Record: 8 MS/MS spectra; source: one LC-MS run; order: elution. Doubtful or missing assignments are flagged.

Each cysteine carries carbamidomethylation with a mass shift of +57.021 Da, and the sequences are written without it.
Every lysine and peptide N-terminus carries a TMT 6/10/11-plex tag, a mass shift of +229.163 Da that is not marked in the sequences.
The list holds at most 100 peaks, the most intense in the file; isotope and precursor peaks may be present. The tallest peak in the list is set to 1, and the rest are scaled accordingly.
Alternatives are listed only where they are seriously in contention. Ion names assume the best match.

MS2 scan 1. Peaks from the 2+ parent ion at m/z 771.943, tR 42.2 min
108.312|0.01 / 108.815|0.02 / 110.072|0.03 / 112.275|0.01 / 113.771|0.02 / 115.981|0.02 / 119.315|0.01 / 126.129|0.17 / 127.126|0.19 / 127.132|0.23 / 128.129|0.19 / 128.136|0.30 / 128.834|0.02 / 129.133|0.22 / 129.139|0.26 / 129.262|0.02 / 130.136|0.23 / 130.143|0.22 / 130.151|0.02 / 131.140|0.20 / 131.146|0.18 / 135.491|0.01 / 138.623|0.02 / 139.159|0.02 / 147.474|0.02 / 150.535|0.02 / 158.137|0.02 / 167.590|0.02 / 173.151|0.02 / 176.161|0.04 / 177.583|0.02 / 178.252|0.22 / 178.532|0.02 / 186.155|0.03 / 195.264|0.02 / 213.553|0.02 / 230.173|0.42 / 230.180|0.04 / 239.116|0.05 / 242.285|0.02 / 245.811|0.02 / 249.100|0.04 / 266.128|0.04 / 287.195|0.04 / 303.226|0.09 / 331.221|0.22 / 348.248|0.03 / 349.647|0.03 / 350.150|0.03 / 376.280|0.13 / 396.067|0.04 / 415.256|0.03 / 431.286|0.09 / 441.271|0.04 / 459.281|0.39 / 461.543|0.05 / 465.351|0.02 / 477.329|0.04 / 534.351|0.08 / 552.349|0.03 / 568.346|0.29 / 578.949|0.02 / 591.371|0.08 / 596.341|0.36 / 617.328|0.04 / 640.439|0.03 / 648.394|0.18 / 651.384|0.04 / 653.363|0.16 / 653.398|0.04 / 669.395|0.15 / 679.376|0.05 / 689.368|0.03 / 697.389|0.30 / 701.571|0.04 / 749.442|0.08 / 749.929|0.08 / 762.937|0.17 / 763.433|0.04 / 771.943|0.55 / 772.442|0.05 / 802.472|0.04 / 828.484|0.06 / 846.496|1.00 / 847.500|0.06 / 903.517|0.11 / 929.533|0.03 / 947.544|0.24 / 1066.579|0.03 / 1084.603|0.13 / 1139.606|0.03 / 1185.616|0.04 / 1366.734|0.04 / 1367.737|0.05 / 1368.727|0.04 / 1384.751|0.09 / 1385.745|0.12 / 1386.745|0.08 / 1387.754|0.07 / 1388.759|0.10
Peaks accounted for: 376.280 y1 +K, 477.329 y2 +T, 534.351 y3 +G, 591.371 y4 +G, 648.394 y5 +G, 749.442 y6 +T, 846.496 y7 +P, 947.544 y8 +T, 1084.603 y9 +H, 331.221 b1 +T, 459.281 b2 +Q, 596.341 b3 +H, 697.389 b4 +T, 828.484 y7-H2O, 929.533 y8-H2O, 441.271 b2-H2O, 679.376 b4-H2O, 303.226 a1, 431.286 a2, 568.346 a3, 669.395 a4, 762.937 parent-H2O++, 771.943 parent++, 239.116 int. HT, 266.128 int. QH, 110.072 imm H, 230.173 intact tag, 126.129 reporter, 127.126 reporter, 127.132 reporter, 128.129 reporter, 128.136 reporter, 129.133 reporter, 129.139 reporter, 130.136 reporter, 130.143 reporter, 131.140 reporter, 131.146 reporter, 763.433 parent-H2O++ isotope, 772.442 parent++ isotope, 847.500 y7 isotope
Leading candidate: TQHTPTGGGTK
Chance of being right: 99%
Not ruled out: none in contention
Modified residues: only the fixed ones
Intensity explained: 77%
Bond coverage: 10 of 10
Precursor neutral mass: 1541.871 Da

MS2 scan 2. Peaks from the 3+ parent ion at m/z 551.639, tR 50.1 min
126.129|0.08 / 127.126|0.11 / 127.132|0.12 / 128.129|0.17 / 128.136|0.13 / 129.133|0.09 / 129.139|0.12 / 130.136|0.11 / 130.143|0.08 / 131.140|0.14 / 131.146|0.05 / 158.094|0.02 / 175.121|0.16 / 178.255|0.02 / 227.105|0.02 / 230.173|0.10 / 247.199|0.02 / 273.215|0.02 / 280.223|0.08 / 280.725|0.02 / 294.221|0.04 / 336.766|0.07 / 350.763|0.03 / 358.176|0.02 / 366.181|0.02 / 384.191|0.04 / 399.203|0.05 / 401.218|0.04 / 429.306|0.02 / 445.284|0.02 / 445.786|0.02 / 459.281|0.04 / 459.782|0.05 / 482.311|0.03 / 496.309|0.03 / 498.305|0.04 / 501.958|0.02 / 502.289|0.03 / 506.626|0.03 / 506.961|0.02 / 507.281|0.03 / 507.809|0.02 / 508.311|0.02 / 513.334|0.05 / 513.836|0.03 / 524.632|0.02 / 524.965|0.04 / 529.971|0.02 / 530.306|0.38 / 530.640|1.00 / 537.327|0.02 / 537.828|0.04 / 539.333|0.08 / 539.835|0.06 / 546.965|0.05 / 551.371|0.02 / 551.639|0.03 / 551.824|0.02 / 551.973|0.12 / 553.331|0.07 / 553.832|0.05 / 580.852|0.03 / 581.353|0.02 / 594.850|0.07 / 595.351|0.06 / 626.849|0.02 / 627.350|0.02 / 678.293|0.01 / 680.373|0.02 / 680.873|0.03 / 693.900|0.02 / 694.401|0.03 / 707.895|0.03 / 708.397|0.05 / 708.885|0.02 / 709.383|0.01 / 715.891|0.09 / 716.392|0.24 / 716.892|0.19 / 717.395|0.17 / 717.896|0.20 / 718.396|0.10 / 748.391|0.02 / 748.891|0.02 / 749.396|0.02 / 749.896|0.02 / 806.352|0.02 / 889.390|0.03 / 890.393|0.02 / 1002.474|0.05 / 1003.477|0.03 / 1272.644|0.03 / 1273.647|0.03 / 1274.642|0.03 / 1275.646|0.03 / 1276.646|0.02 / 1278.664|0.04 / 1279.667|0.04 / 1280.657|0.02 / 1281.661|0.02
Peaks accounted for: 175.121 y1 +R, 401.218 y3 +PE, 678.293 y5 +NM(+31.99), 806.352 y6 +Q, 294.221 b1++ +K, 350.763 b2++ +L, 626.849 b6++, 158.094 y1-NH3, 384.191 y3-NH3, 889.390 y7-CH4SO, 1002.474 y8-CH4SO, 530.306 parent-CH4SO+++, 551.639 parent+++, 230.173 intact tag, 126.129 reporter, 127.126 reporter, 127.132 reporter, 128.129 reporter, 128.136 reporter, 129.133 reporter, 129.139 reporter, 130.136 reporter, 130.143 reporter, 131.140 reporter, 131.146 reporter, 627.350 b6++ isotope, 890.393 y7-CH4SO isotope, 1003.477 y8-CH4SO isotope
Leading candidate: KLM(+15.99)QNM(+31.99)PER
Chance of being right: 40%
Not ruled out: none in contention
Precursor neutral mass: 1651.895 Da

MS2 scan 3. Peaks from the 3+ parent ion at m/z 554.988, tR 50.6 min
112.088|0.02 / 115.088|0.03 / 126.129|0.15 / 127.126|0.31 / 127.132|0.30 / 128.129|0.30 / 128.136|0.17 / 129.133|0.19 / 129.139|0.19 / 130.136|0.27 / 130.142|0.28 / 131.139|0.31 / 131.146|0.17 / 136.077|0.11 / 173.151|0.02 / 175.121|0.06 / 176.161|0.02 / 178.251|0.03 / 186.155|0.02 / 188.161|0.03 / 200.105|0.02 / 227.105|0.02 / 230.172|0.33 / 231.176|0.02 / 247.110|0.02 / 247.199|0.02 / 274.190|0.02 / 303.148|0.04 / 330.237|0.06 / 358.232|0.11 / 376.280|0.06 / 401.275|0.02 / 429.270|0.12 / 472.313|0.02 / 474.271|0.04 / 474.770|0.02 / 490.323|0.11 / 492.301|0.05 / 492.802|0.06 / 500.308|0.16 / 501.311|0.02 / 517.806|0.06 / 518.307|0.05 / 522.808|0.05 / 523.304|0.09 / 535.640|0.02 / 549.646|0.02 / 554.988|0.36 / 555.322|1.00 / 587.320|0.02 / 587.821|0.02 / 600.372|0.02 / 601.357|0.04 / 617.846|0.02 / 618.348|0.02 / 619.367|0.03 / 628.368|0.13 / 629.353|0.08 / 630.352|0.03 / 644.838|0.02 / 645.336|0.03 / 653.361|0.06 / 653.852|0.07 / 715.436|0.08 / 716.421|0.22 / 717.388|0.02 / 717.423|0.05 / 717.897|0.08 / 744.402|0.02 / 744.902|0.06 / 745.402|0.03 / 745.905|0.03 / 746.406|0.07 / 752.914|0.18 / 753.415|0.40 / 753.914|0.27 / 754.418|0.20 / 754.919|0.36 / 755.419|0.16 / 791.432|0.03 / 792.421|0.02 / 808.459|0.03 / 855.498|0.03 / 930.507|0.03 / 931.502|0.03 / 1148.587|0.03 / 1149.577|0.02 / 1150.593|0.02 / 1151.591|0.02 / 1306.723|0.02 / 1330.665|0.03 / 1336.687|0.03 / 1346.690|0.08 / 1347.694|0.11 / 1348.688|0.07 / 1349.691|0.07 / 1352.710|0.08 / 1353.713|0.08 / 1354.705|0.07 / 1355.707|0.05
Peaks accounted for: 376.280 y1 +K, 490.323 y2 +N, 619.367 y3 +Q(+0.98), 716.421 y4 +P, 617.846 y8++, 653.361 y9++ +A, 358.232 b1 +Q, 429.270 b2 +A, 500.308 b3 +A, 628.368 b4 +Q, 791.432 b5 +Y, 474.271 b6++ +R, 587.320 b8++ +PQ(+0.98), 601.357 y3-H2O, 855.498 y5-NH3, 930.507 b6-NH3, 330.237 a1, 401.275 a2, 472.313 a3, 600.372 a4, 554.988 parent+++, 112.088 imm R-NH3, 136.077 imm Y, 230.172 intact tag, 126.129 reporter, 127.126 reporter, 127.132 reporter, 128.129 reporter, 128.136 reporter, 129.133 reporter, 129.139 reporter, 130.136 reporter, 130.142 reporter, 131.139 reporter, 131.146 reporter, 231.176 intact tag isotope, 474.770 b6++ isotope, 501.311 b3 isotope, 587.821 b8++ isotope, 618.348 y8++ isotope, 717.423 y4 isotope, 931.502 b6-NH3 isotope
Leading candidate: QAAQYRPQ(+0.98)NK
Chance of being right: 95%
Not ruled out: none in contention
Modified residues: deamidation on Q8
Intensity explained: 51%
Bond coverage: 9 of 9
Precursor neutral mass: 1661.942 Da

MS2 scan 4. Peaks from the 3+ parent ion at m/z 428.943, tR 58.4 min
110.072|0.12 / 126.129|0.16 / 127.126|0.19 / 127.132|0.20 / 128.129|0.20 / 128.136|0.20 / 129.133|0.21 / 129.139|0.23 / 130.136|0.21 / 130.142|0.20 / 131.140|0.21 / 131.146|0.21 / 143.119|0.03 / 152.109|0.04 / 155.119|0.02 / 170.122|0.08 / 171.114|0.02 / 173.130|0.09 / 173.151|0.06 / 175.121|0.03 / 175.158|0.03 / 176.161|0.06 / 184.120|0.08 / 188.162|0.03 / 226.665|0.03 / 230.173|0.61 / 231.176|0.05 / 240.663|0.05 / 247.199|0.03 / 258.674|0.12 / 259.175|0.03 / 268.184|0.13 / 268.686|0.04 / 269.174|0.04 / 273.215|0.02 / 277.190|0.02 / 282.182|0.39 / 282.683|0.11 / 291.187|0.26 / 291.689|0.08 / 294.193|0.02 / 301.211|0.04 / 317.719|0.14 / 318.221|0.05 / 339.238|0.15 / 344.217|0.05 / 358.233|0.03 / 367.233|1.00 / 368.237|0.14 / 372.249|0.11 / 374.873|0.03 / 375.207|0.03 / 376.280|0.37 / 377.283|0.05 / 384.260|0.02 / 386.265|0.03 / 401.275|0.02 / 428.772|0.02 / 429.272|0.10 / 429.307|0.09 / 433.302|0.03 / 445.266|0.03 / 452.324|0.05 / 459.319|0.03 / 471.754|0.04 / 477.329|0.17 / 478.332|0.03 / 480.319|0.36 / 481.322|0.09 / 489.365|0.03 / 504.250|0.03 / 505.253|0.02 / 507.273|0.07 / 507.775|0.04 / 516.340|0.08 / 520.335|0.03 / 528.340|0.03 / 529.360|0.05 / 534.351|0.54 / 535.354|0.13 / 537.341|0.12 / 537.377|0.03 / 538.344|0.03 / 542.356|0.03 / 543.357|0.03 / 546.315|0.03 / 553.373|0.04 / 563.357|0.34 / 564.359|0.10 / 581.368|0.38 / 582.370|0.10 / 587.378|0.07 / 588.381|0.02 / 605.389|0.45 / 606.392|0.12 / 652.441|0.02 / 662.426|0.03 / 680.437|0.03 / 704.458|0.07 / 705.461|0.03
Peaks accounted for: 376.280 y1 +K, 477.329 y2 +T, 534.351 y3 +G, 605.389 y4 +A, 704.458 y5 +V, 269.174 y6+++ +T, 367.233 b1 +H, 184.120 b1++, 480.319 b2 +L, 240.663 b2++, 581.368 b3 +T, 291.187 b3++, 680.437 b4 +V, 459.319 y2-H2O, 516.340 y3-H2O, 258.674 y3-H2O++, 587.378 y4-H2O, 294.193 y4-H2O++, 344.217 y5-NH3++, 563.357 b3-H2O, 282.182 b3-H2O++, 662.426 b4-H2O, 339.238 a1, 452.324 a2, 553.373 a3, 652.441 a4, 143.119 int. VA-CO, 171.114 int. VA, 110.072 imm H, 230.173 intact tag, 126.129 reporter, 127.126 reporter, 127.132 reporter, 128.129 reporter, 128.136 reporter, 129.133 reporter, 129.139 reporter, 130.136 reporter, 130.142 reporter, 131.140 reporter, 131.146 reporter, 231.176 intact tag isotope, 259.175 y3-H2O++ isotope, 282.683 b3-H2O++ isotope, 291.689 b3++ isotope, 368.237 b1 isotope, 377.283 y1 isotope, 478.332 y2 isotope, 481.322 b2 isotope, 535.354 y3 isotope, 564.359 b3-H2O isotope, 582.370 b3 isotope, 588.381 y4-H2O isotope, 606.392 y4 isotope, 705.461 y5 isotope
Leading candidate: HLTVAGTK
Chance of being right: 99%
Not ruled out: none in contention
Modified residues: only the fixed ones
Intensity explained: 82%
Bond coverage: 7 of 7
Precursor neutral mass: 1283.807 Da

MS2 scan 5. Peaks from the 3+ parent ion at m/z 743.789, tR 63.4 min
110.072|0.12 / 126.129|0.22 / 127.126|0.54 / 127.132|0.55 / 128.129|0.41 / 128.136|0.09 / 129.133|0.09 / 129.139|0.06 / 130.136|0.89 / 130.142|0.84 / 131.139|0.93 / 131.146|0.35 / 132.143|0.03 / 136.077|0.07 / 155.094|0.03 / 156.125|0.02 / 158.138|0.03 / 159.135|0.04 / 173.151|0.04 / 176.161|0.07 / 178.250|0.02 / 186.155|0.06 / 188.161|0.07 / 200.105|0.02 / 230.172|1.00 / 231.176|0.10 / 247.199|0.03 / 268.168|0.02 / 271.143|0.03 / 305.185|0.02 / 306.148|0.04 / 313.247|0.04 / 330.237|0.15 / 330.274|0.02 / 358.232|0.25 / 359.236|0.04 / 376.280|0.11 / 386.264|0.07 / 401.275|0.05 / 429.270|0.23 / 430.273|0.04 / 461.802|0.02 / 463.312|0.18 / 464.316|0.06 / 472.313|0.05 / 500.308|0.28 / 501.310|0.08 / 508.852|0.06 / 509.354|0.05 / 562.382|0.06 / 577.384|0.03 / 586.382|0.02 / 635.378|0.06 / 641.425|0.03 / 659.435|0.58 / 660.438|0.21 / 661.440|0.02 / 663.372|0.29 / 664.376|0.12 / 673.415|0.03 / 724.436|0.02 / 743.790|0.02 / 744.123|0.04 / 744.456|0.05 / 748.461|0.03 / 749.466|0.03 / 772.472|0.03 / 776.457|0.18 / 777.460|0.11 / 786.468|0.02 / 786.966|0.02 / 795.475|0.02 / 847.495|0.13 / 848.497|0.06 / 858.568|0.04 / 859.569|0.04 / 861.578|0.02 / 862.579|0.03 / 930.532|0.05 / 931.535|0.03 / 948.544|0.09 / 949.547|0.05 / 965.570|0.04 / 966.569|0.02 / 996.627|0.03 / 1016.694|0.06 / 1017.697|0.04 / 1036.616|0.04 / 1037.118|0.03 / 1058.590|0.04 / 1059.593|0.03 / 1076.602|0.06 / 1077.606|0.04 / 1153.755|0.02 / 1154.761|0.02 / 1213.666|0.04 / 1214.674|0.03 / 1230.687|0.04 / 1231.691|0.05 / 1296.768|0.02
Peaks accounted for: 376.280 y1 +K, 463.312 y2 +S, 562.382 y3 +V, 659.435 y4 +P, 1016.694 y5 +K, 508.852 y5++, 1153.755 y6 +H, 577.384 y6++, 358.232 b1 +Q, 429.270 b2 +A, 500.308 b3 +A, 663.372 b4 +Y, 776.457 b5 +L, 847.495 b6 +A, 948.544 b7 +T, 1076.602 b8 +Q, 1213.666 b9 +H, 641.425 y4-H2O, 930.532 b7-H2O, 1058.590 b8-H2O, 330.237 a1, 401.275 a2, 472.313 a3, 635.378 a4, 748.461 a5, 743.790 parent+++, 306.148 int. AAY, 724.436 int. TQHK, 110.072 imm H, 136.077 imm Y, 230.172 intact tag, 126.129 reporter, 127.126 reporter, 127.132 reporter, 128.129 reporter, 128.136 reporter, 129.133 reporter, 129.139 reporter, 130.136 reporter, 130.142 reporter, 131.139 reporter, 131.146 reporter, 132.143 reporter isotope, 231.176 intact tag isotope, 359.236 b1 isotope, 430.273 b2 isotope, 464.316 y2 isotope, 501.310 b3 isotope, 509.354 y5++ isotope, 660.438 y4 isotope, 661.440 y4 2nd isotope, 664.376 b4 isotope, 744.123 parent+++ isotope, 744.456 parent+++ 2nd isotope, 749.466 a5 isotope, 777.460 b5 isotope, 848.497 b6 isotope, 931.535 b7-H2O isotope, 949.547 b7 isotope, 1017.697 y5 isotope, 1059.593 b8-H2O isotope, 1077.606 b8 isotope, 1154.761 y6 isotope, 1214.674 b9 isotope
Leading candidate: QAAYLATQHKPVSK
Chance of being right: 99%
Not ruled out: none in contention
Modified residues: only the fixed ones
Intensity explained: 90%
Bond coverage: 13 of 13
Precursor neutral mass: 2228.345 Da

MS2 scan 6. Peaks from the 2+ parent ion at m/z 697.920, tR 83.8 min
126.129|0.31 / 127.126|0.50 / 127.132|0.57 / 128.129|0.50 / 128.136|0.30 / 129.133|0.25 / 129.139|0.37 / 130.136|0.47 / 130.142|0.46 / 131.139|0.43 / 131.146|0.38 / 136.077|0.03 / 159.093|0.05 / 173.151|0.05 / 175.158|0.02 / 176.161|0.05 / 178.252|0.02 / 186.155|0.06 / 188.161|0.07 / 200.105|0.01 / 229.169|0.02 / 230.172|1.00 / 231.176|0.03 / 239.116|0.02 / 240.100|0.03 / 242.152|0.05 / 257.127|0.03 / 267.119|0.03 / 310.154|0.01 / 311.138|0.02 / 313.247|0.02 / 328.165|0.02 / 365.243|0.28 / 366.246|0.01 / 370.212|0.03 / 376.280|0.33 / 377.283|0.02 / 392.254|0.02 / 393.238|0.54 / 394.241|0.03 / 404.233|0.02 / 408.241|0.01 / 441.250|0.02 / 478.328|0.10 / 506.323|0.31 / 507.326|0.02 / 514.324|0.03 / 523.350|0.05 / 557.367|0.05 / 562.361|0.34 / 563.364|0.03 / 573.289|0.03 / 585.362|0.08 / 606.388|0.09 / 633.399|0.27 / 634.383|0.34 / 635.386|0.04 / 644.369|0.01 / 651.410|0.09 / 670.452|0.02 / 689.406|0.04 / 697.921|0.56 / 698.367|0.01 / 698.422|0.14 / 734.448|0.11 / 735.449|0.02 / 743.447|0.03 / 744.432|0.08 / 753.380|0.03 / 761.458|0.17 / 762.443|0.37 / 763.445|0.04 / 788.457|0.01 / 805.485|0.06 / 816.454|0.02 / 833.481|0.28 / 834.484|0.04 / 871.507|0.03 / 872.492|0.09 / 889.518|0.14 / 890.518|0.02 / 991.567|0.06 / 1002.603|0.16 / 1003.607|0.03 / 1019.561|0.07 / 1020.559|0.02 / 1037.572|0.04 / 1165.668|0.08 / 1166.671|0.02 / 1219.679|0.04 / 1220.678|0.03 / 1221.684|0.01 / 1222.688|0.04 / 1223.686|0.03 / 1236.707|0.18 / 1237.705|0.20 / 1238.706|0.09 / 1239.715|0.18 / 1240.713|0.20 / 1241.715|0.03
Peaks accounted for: 376.280 y1 +K, 562.361 y2 +W, 633.399 y3 +A, 761.458 y4 +Q, 889.518 y5 +Q, 1002.603 y6 +L, 393.238 b1 +Y, 506.323 b2 +L, 634.383 b3 +Q, 762.443 b4 +Q, 833.481 b5 +A, 1019.561 b6 +W, 743.447 y4-H2O, 872.492 y5-NH3, 744.432 b4-H2O, 816.454 b5-NH3, 365.243 a1, 478.328 a2, 606.388 a3, 734.448 a4, 805.485 a5, 991.567 a6, 689.406 parent-NH3++, 697.921 parent++, 200.105 int. QA, 242.152 int. LQ, 257.127 int. QQ, 328.165 int. QQA, 370.212 int. LQQ, 441.250 int. LQQA, 136.077 imm Y, 159.093 imm W, 230.172 intact tag, 126.129 reporter, 127.126 reporter, 127.132 reporter, 128.129 reporter, 128.136 reporter, 129.133 reporter, 129.139 reporter, 130.136 reporter, 130.142 reporter, 131.139 reporter, 131.146 reporter, 231.176 intact tag isotope, 366.246 a1 isotope, 377.283 y1 isotope, 394.241 b1 isotope, 507.326 b2 isotope, 563.364 y2 isotope, 635.386 b3 isotope, 698.422 parent++ isotope, 735.449 a4 isotope, 763.445 b4 isotope, 834.484 b5 isotope, 890.518 y5 isotope, 1003.607 y6 isotope, 1020.559 b6 isotope
Leading candidate: YLQQAWK
Chance of being right: 99%
Not ruled out: none in contention
Modified residues: only the fixed ones
Intensity explained: 84%
Bond coverage: 6 of 6
Precursor neutral mass: 1393.825 Da

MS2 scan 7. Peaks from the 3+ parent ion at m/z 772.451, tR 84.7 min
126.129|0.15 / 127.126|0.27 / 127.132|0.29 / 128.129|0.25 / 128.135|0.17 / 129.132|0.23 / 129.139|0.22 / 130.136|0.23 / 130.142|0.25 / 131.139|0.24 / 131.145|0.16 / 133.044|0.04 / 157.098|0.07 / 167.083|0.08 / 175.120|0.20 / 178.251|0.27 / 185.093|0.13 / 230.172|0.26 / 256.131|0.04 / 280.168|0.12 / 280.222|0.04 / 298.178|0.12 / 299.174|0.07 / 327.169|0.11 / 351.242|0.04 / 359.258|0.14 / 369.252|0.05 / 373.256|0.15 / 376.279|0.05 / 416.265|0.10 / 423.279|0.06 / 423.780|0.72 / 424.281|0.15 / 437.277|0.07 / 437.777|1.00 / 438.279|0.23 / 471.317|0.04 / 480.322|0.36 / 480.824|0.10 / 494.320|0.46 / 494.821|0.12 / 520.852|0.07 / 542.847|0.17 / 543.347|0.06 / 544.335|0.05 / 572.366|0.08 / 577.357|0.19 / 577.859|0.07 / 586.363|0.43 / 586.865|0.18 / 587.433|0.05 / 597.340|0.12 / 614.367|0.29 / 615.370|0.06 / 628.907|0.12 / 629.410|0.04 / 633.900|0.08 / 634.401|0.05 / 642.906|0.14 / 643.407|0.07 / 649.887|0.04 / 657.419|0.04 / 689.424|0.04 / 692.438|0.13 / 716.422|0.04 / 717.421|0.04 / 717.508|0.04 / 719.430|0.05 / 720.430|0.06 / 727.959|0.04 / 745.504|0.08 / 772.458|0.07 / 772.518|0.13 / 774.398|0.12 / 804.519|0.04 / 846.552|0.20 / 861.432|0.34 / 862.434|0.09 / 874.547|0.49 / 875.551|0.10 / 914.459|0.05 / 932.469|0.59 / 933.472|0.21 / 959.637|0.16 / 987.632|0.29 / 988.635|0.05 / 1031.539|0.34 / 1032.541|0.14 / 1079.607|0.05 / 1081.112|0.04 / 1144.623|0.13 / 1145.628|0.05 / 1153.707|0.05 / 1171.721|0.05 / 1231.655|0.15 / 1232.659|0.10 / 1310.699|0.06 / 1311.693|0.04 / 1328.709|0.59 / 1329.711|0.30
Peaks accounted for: 175.120 y1 +R, 416.265 y4 +GAI, 614.367 y6 +PT, 774.398 y7 +C, 861.432 y8 +S, 932.469 y9 +A, 1031.539 y10 +V, 1144.623 y11 +L, 1231.655 y12 +S, 1328.709 y13 +P, 587.433 b1 +K, 745.504 b3 +GT, 373.256 b3++, 874.547 b4 +E, 437.777 b4++, 987.632 b5 +I, 494.320 b5++, 542.847 b6++ +P, 1171.721 b7 +S, 586.363 b7++, 642.906 b8++ +L, 692.438 b9++ +V, 727.959 b10++ +A, 597.340 y6-NH3, 299.174 y6-NH3++, 914.459 y9-H2O, 1310.699 y13-H2O, 1153.707 b7-H2O, 577.357 b7-H2O++, 633.900 b8-H2O++, 717.508 a3, 846.552 a4, 959.637 a5, 157.098 int. PS-CO, 167.083 int. PS-H2O, 185.093 int. PS, 256.131 int. PTG, 280.168 int. IPS-H2O, 298.178 int. IPS, 327.169 int. PTGA, 133.044 imm C(cam), 230.172 intact tag, 126.129 reporter, 127.126 reporter, 127.132 reporter, 128.129 reporter, 128.135 reporter, 129.132 reporter, 129.139 reporter, 130.136 reporter, 130.142 reporter, 131.139 reporter, 131.145 reporter, 438.279 b4++ isotope, 494.821 b5++ isotope, 543.347 b6++ isotope, 577.859 b7-H2O++ isotope, 586.865 b7++ isotope, 615.370 y6 isotope, 634.401 b8-H2O++ isotope, 643.407 b8++ isotope, 862.434 y8 isotope, 875.551 b4 isotope, 933.472 y9 isotope, 988.635 b5 isotope, 1032.541 y10 isotope, 1145.628 y11 isotope, 1232.659 y12 isotope, 1311.693 y13-H2O isotope, 1329.711 y13 isotope
Leading candidate: KGTEIPSLVASCPTGAIR
Chance of being right: 99%
Not ruled out: none in contention
Modified residues: only the fixed ones
Intensity explained: 80%
Bond coverage: 13 of 17
Precursor neutral mass: 2314.331 Da

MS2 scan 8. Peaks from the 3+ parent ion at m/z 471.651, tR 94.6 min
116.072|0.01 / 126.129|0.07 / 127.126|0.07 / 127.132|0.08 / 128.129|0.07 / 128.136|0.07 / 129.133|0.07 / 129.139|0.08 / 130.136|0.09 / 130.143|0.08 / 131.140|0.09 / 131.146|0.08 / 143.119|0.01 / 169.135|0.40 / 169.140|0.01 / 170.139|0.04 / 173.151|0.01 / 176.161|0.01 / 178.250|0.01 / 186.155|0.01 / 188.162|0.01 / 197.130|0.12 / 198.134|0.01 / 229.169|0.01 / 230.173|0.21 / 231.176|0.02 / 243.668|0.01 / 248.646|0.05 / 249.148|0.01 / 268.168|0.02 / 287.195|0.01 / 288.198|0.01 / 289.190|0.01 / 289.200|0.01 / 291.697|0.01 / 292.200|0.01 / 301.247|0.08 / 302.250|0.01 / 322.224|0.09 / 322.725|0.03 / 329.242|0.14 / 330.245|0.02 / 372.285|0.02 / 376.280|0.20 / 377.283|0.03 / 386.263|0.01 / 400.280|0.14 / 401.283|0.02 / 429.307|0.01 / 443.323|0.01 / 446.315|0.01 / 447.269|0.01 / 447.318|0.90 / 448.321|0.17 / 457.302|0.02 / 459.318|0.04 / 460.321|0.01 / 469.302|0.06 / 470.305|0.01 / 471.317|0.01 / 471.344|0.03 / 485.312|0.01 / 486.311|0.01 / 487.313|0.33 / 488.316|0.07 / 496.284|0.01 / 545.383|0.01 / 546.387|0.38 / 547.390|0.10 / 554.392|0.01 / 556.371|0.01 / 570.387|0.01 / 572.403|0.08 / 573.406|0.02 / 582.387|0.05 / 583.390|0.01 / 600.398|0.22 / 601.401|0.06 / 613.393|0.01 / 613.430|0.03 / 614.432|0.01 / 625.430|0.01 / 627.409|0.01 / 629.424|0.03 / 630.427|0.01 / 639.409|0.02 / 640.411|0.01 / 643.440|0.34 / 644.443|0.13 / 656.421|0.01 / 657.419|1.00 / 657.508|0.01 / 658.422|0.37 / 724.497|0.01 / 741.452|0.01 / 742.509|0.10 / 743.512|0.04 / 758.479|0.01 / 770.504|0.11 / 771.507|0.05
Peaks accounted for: 376.280 y1 +K, 447.318 y2 +A, 546.387 y3 +V, 643.440 y4 +P, 322.224 y4++, 329.242 b1 +V, 400.280 b2 +A, 487.313 b3 +S, 600.398 b4 +L, 657.419 b5 +G, 770.504 b6 +I, 429.307 y2-H2O, 625.430 y4-H2O, 469.302 b3-H2O, 582.387 b4-H2O, 639.409 b5-H2O, 301.247 a1, 372.285 a2, 459.318 a3, 572.403 a4, 629.424 a5, 742.509 a6, 169.135 int. PV-CO, 197.130 int. PV, 268.168 int. GIP, 230.173 intact tag, 126.129 reporter, 127.126 reporter, 127.132 reporter, 128.129 reporter, 128.136 reporter, 129.133 reporter, 129.139 reporter, 130.136 reporter, 130.143 reporter, 131.140 reporter, 131.146 reporter, 170.139 int. PV-CO isotope, 198.134 int. PV isotope, 231.176 intact tag isotope, 302.250 a1 isotope, 322.725 y4++ isotope, 330.245 b1 isotope, 377.283 y1 isotope, 401.283 b2 isotope, 448.321 y2 isotope, 460.321 a3 isotope, 470.305 b3-H2O isotope, 488.316 b3 isotope, 547.390 y3 isotope, 573.406 a4 isotope, 583.390 b4-H2O isotope, 601.401 b4 isotope, 630.427 a5 isotope, 640.411 b5-H2O isotope, 644.443 y4 isotope, 658.422 b5 isotope, 743.512 a6 isotope, 771.507 b6 isotope
Leading candidate: VASLGIPVAK
Chance of being right: 99%
Not ruled out: none in contention
Modified residues: only the fixed ones
Intensity explained: 94%
Bond coverage: 9 of 9
Precursor neutral mass: 1411.931 Da

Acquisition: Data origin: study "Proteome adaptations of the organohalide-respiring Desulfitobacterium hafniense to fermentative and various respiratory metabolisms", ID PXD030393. Species sampled: Desulfitobacterium hafniense DCB-2. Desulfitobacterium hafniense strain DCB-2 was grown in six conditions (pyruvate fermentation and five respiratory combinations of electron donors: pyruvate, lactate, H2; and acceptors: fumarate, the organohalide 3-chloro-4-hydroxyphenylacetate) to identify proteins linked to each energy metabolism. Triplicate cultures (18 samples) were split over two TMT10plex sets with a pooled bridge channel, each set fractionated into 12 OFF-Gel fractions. Sample details: strain: DCB-2; material: cells; extract: OFF-Gel peptide fraction; fraction: 12. enzyme=trypsin. Mass spectrometer Orbitrap Fusion Lumos, fragmentation HCD.